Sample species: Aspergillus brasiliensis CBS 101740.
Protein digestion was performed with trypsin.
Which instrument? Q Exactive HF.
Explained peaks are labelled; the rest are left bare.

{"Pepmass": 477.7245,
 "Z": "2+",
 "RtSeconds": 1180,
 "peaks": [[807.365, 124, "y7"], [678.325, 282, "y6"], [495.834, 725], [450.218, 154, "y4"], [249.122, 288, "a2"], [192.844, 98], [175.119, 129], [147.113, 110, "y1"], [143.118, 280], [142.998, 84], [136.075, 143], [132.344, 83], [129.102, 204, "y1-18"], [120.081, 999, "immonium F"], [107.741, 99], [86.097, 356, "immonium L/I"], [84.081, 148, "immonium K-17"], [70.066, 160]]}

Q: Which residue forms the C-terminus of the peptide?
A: Residue: lysine (K).

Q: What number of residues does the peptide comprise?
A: Its length is 8 residues.

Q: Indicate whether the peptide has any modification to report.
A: Negative.

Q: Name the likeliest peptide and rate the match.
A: {"FEDLSSEK": "98%"}